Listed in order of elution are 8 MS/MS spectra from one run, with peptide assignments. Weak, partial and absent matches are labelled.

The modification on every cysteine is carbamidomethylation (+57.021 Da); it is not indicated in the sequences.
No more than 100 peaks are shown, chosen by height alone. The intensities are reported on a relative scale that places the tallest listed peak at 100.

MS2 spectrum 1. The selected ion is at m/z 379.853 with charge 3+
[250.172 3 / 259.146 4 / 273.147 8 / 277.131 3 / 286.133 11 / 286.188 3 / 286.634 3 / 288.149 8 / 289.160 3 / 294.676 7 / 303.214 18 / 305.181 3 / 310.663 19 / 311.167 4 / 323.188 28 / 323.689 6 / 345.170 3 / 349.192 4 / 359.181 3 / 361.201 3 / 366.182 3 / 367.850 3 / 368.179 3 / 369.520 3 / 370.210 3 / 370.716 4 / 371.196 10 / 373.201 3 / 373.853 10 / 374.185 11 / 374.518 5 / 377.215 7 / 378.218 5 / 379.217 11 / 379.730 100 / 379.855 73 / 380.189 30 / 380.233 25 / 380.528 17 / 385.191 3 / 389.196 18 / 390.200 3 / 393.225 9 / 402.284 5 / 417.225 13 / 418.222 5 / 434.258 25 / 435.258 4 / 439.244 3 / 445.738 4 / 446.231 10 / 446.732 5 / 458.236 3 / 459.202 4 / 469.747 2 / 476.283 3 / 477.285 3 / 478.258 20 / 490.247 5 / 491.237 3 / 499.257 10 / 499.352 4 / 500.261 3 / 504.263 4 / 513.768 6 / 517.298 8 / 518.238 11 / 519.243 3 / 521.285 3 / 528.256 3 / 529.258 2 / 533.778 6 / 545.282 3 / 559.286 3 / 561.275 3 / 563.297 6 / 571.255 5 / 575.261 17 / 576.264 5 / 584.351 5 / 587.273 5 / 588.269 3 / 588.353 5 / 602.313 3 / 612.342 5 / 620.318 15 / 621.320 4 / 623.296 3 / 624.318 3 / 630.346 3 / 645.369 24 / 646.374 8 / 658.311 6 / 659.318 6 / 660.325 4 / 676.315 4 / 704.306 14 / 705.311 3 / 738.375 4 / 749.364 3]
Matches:
- RMTEGEMKR [almost certain]
Explained peaks: 379.855 [parent+++] | 380.189 [parent+++ iso1] | 434.258 [y3] | 310.663 [y5++] | 389.196 [b3] | 303.214 [y2] | 575.261 [b5] | 620.318 [y5] | 704.306 [b6] | 417.225 [y3-NH3] | 518.238 [b4] | 374.185 [parent-NH3+++] | 373.853 [parent-H2O+++] | 273.147 [y4-H2O++] | 288.149 [b2] | 563.297 [y4] | 374.518 [parent-NH3+++ iso1] | 490.247 [a4] | 576.264 [b5 iso1] | 311.167 [y5++ iso1] | 621.320 [y5 iso1] | 435.258 [y3 iso1] | 519.243 [b4 iso1] | 361.201 [a3] | 390.200 [b3 iso1] | 705.311 [b6 iso1] | 286.188 [y2-NH3] | 366.182 [y6-H2O++] | 545.282 [y4-H2O] | 749.364 [y6] | 602.313 [y5-H2O]

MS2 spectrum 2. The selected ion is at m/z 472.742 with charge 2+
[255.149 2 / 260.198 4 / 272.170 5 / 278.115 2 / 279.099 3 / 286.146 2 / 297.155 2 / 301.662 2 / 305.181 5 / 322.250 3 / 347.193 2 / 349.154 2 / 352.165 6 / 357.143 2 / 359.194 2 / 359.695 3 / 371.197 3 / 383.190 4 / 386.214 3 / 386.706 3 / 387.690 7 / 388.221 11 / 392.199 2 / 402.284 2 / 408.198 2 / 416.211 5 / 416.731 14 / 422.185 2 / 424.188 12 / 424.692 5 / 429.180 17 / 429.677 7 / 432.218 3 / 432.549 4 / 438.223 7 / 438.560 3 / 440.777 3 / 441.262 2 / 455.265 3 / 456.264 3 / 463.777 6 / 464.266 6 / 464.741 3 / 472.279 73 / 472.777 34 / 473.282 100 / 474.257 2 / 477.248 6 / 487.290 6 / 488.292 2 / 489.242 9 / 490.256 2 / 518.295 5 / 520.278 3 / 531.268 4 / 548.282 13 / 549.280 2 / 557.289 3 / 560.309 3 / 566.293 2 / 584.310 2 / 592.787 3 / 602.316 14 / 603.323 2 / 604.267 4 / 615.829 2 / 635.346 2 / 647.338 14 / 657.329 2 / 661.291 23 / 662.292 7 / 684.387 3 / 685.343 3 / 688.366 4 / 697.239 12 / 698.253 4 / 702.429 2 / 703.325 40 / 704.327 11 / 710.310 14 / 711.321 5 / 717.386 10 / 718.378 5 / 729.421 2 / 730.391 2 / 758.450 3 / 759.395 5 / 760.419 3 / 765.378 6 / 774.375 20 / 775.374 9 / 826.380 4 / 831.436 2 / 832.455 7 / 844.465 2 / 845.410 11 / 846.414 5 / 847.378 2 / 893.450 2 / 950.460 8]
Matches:
- VALGDQGER [almost certain]
Explained peaks: 661.291 [y6] | 774.375 [y7] | 845.410 [y8] | 775.374 [y7 iso1] | 489.242 [y4] | 662.292 [y6 iso1] | 387.690 [y7++] | 846.414 [y8 iso1] | 604.267 [y5] | 286.146 [y2-H2O] | 584.310 [b6] | 566.293 [b6-H2O]

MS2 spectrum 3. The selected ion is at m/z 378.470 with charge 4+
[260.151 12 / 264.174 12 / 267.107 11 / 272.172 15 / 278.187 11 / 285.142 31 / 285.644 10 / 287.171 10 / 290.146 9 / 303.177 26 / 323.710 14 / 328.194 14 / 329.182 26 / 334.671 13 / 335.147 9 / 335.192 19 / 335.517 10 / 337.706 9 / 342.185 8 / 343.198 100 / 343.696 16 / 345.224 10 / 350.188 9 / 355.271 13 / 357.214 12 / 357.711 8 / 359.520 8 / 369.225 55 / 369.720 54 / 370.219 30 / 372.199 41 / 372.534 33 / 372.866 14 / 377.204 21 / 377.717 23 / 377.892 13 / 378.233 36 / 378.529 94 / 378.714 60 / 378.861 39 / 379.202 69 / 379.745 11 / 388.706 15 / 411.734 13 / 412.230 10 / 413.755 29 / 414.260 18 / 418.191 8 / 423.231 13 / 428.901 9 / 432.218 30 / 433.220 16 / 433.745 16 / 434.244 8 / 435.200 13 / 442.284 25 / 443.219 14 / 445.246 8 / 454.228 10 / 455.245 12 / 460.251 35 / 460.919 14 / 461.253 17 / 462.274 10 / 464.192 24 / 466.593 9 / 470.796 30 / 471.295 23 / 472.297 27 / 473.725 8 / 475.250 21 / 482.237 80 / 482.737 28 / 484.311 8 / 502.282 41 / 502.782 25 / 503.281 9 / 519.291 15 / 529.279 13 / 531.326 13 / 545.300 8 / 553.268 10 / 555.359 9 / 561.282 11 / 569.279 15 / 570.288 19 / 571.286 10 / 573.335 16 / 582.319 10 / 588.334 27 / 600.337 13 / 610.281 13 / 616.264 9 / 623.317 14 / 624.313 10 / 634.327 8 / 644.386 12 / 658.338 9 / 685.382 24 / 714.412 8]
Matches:
- LLKEVKDPQNQAK [highly likely]
Explained peaks: 460.251 [y4] | 413.755 [b7++] | 329.182 [y3-NH3] | 570.288 [y10-NH3++] | 414.260 [b7++ iso1] | 461.253 [y4 iso1] | 443.219 [y4-NH3] | 328.194 [y3-H2O] | 334.671 [y6-NH3++] | 355.271 [b3] | 462.274 [b8++] | 428.901 [y11+++] | 466.593 [y12+++] | 634.327 [y11-NH3++] | 484.311 [b4]

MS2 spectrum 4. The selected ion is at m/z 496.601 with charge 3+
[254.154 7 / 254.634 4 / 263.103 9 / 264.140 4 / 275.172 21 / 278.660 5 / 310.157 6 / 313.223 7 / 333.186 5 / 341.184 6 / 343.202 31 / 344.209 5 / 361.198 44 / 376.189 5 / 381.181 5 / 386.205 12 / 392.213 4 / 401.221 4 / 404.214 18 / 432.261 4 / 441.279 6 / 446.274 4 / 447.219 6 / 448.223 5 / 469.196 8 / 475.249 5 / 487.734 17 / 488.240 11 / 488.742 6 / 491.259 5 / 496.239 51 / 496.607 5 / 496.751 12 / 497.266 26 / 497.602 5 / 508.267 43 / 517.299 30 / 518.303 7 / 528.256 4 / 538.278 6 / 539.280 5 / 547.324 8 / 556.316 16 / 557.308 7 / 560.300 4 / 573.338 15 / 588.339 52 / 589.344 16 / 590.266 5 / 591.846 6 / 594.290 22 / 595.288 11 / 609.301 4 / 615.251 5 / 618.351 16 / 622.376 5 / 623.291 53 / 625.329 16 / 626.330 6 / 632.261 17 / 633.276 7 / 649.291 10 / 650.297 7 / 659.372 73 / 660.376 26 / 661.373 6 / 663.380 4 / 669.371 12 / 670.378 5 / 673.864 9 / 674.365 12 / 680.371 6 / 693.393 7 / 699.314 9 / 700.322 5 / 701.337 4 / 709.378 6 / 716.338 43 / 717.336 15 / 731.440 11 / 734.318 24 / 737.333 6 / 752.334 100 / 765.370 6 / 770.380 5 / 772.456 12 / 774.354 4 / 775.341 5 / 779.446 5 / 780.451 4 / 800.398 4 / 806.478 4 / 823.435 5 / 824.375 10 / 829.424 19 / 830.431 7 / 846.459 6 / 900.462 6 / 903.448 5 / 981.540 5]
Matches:
- KALQDCLAALEGAK [almost certain]
Explained peaks: 659.372 [y7] | 588.339 [y6] | 716.338 [b6] | 517.299 [y5] | 660.376 [y7 iso1] | 275.172 [y3] | 829.424 [b7] | 404.214 [y4] | 589.344 [y6 iso1] | 556.316 [b5] | 717.336 [b6 iso1] | 386.205 [y4-H2O] | 772.456 [y8] | 699.314 [b6-NH3] | 830.431 [b7 iso1] | 313.223 [b3] | 518.303 [y5 iso1] | 661.373 [y7 iso2] | 900.462 [b8] | 441.279 [b4] | 278.660 [b5++] | 700.322 [b6-NH3 iso1]
Another precursor seems to contribute: FDLATTLGR, charge 2, m/z 497.27; its peaks: 263.103 [b2] | 376.189 [b3] | 446.274 [y4] | 547.324 [y5] | 731.440 [y7]

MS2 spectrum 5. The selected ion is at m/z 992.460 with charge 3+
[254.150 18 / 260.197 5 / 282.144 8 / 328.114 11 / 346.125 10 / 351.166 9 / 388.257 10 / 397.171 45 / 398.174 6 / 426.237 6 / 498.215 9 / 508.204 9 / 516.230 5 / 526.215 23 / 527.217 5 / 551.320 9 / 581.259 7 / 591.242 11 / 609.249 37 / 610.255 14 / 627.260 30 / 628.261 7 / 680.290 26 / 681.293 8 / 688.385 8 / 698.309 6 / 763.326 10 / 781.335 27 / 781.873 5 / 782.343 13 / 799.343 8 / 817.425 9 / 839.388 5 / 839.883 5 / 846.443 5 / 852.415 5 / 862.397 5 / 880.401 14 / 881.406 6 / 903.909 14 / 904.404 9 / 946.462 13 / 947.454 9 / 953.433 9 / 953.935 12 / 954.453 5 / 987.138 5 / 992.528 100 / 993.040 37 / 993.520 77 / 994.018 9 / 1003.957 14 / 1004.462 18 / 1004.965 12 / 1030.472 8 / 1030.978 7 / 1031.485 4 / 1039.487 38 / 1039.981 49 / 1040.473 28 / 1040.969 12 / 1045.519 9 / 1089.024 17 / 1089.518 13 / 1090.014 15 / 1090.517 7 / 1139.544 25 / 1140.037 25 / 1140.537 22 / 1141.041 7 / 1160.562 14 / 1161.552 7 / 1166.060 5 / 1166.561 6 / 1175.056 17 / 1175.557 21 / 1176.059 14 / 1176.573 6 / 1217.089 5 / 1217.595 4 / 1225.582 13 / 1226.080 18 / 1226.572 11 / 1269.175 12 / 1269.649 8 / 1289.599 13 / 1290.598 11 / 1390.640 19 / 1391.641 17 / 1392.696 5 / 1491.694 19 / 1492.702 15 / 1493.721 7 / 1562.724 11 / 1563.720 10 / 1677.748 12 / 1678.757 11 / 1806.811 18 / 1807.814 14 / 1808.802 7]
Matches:
- (pyro)-QGLDETATVATVEDATTEDVEEHYGALK [almost certain]
Explained peaks: 1039.981 [y19++ iso1] | 397.171 [b4] | 1039.487 [y19++] | 609.249 [b6-H2O] | 627.260 [b6] | 781.335 [b8-H2O] | 680.290 [b7-H2O] | 1139.544 [y21++] | 1140.037 [y21++ iso1] | 526.215 [b5] | 1140.537 [y21++ iso2] | 1175.557 [y22++ iso1] | 1390.640 [y12] | 1491.694 [y13] | 1004.462 [y18++ iso1] | 1226.080 [y23++ iso1] | 1806.811 [y16] | 254.150 [a3] | 1089.024 [y20++] | 1391.641 [y12 iso1] | 1175.056 [y22++] | 1492.702 [y13 iso1] | 1090.014 [y20++ iso2] | 1003.957 [y18++] | 1807.814 [y16 iso1] | 880.401 [b9-H2O] | 903.909 [y16++] | 610.255 [b6-H2O iso1] | 1160.562 [y10] | 1176.059 [y22++ iso2] | 1225.582 [y23++] | 782.343 [b8-H2O iso1] | 1289.599 [y11] | 1089.518 [y20++ iso1] | 946.462 [y8] | 953.935 [y17++ iso1] | 1004.965 [y18++ iso2] | 1677.748 [y15] | 1226.572 [y23++ iso2] | 1678.757 [y15 iso1] | 1562.724 [y14] | 1290.598 [y11 iso1] | 328.114 [internal-DET-H2O] | 388.257 [y4] | 346.125 [internal-DET] | 1563.720 [y14 iso1] | 904.404 [y16++ iso1] | 551.320 [y5] | 508.204 [b5-H2O] | 1045.519 [y9] | 817.425 [y7] | 953.433 [y17++] | 688.385 [y6] | 681.293 [b7-H2O iso1] | 1030.472 [y19-H2O++] | 799.343 [b8] | 282.144 [b3] | 1090.517 [y20++ iso3] | 1030.978 [y19-H2O++ iso1] | 628.261 [b6 iso1] | 1141.041 [y21++ iso3] | 881.406 [b9-H2O iso1] | 1166.561 [y22-H2O++ iso1] | 698.309 [b7] | 398.174 [b4 iso1] | 527.217 [b5 iso1] | 839.883 [y15++ iso1] | 1166.060 [y22-H2O++] | 839.388 [y15++] | 260.197 [y2] | 781.873 [y14++] | 1031.485 [y19-H2O++ iso2]

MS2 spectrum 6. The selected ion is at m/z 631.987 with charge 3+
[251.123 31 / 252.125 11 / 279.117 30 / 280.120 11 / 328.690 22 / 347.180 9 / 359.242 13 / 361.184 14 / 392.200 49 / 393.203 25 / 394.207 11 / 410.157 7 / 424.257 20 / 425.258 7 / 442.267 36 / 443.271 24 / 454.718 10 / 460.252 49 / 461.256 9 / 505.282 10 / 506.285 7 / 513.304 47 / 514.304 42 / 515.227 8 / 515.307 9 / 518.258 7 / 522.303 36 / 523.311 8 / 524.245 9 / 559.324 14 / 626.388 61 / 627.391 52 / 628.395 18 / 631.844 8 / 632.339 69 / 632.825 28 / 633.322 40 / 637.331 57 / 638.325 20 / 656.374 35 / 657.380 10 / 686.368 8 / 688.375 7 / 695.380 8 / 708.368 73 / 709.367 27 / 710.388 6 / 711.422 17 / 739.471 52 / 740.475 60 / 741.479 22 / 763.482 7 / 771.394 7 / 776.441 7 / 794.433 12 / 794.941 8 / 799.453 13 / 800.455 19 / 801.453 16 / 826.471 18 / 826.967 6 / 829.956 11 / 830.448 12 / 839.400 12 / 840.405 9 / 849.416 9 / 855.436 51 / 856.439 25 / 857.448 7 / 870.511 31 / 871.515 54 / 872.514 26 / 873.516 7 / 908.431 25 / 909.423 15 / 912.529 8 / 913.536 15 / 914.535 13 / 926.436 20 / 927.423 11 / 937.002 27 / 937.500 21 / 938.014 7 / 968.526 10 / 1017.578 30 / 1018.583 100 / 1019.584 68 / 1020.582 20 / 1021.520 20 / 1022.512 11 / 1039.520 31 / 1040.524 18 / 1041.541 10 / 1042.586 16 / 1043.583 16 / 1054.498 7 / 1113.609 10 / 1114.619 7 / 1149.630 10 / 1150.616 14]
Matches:
- VYDHPNLSLFADYLAR [almost certain]
Explained peaks: 708.368 [y6] | 637.331 [y5] | 855.436 [y7] | 522.303 [y4] | 1039.520 [b9] | 709.367 [y6 iso1] | 856.439 [y7 iso1] | 908.431 [b8-H2O] | 926.436 [b8] | 1021.520 [b9-H2O] | 1040.524 [b9 iso1] | 1150.616 [y10-H2O] | 359.242 [y3] | 839.400 [b7] | 968.526 [y8] | 505.282 [y4-NH3] | 454.718 [b8-H2O++] | 840.405 [b7 iso1] | 523.311 [y4 iso1] | 515.227 [b4] | 857.448 [y7 iso2]
Another precursor seems to contribute: LMFMILAPTPK, charge 2, m/z 631.36; its peaks: 392.200 [b3] | 442.267 [y4] | 513.304 [y5] | 626.388 [y6] | 739.471 [y7] | 870.511 [y8] | 1017.578 [y9]

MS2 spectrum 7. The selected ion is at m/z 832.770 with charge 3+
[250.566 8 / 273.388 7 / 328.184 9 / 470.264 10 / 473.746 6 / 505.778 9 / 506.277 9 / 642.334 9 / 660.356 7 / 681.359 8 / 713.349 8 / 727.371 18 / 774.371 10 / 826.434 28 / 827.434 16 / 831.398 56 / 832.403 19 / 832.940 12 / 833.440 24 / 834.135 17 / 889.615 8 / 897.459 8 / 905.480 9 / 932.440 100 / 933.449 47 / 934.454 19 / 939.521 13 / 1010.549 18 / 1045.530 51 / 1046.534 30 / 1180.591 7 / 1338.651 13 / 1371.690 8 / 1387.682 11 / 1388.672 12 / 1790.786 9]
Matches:
- LLDDGAAAVIAVDNLITGNEENLR [highly likely]
Explained peaks: 932.440 [y8] | 1045.530 [y9] | 933.449 [y8 iso1] | 1046.534 [y9 iso1] | 826.434 [b9] | 934.454 [y8 iso2] | 1010.549 [b11] | 727.371 [b8] | 827.434 [b9 iso1] | 939.521 [b10] | 1387.682 [y12] | 774.371 [y6] | 642.334 [y5-H2O]

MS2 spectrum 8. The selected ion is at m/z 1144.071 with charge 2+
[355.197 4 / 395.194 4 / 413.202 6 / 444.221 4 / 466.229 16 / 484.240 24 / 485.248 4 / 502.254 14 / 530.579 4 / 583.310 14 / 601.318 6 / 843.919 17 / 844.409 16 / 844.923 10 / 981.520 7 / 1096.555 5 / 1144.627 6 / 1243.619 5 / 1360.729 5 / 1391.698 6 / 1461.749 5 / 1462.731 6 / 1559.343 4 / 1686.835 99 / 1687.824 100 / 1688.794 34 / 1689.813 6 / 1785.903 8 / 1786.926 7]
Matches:
- ETVTAVPGAAFFDSALSFGMIR [about even]
Explained peaks: 1686.835 [y16] | 484.240 [b5-H2O] | 843.919 [y16++] | 502.254 [b5] | 583.310 [b6-H2O] | 1785.903 [y17] | 981.520 [y9] | 601.318 [b6] | 413.202 [b4-H2O] | 1096.555 [y10] | 1243.619 [y11] | 485.248 [b5-H2O iso1]

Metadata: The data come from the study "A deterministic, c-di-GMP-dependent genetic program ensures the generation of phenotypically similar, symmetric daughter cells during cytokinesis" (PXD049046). In terms of species, the sample is from Myxococcus xanthus. Recorded for this sample: material: cells; treatment: biotin 100 µM and cephalexin 35 µg/ml; time: 4 h; medium: 1% CTT liquid medium; extract: streptavidin enrichment of biotinylated proteins, on-bead tryptic digest. Digestion: trypsin. Setup: Orbitrap Exploris 480, HCD.